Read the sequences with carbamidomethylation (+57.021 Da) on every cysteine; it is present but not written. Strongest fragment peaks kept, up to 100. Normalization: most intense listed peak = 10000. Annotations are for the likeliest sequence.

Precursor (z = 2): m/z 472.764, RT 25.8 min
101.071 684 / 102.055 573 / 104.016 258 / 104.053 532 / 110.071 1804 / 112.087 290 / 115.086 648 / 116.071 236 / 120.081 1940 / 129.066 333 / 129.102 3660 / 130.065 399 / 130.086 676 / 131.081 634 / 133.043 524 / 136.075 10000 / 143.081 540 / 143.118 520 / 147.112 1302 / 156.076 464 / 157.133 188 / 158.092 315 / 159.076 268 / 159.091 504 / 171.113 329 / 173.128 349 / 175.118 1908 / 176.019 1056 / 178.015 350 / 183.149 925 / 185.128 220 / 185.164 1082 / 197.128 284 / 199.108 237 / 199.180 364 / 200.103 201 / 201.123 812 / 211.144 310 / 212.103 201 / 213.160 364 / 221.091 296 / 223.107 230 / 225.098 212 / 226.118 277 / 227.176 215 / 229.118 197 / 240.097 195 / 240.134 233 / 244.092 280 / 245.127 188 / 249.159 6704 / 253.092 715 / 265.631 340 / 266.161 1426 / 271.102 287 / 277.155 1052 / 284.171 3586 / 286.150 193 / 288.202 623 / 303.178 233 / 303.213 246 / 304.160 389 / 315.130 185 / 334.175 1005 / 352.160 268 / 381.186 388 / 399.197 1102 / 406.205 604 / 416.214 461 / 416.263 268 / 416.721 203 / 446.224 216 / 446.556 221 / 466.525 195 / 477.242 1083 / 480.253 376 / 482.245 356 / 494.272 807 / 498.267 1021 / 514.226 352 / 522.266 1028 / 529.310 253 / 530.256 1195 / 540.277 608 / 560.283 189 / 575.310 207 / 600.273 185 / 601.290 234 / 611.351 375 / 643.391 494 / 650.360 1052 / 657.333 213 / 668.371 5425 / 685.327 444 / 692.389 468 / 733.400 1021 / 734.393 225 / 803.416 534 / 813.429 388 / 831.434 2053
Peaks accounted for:
* 147.112 = y1
* 284.171 = y2
* 399.197 = y3
* 498.267 = y4
* 611.351 = y5
* 668.371 = y6
* 831.434 = y7
* 277.155 = b2
* 334.175 = b3
* 129.102 = y1-H2O
* 130.086 = y1-NH3
* 266.161 = y2-H2O
* 381.186 = y3-H2O
* 480.253 = y4-H2O
* 650.360 = y6-H2O
* 813.429 = y7-H2O
* 249.159 = a2
* 143.118 = int GL-CO
* 171.113 = int GL
* 185.164 = int LV-CO
* 213.160 = int LV
* 221.091 = int YG
* 225.098 = int DH-CO
* 253.092 = int DH
* 352.160 = int VDH
* 110.071 = imm H
* 136.075 = imm Y
Top candidate: LYGLVDHK [0.99]
Calculated mass: 943.5127 Da
Explained intensity: 59%
Bond coverage: 7 of 7
Protein: Testis-specific expressed protein 55 (TEX55, Q96M34)
Species: Homo sapiens
Precursor neutral mass: 943.513 Da

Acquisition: The biological source of the sample is Homo sapiens. Protease: trypsin. Fragmentation by HCD.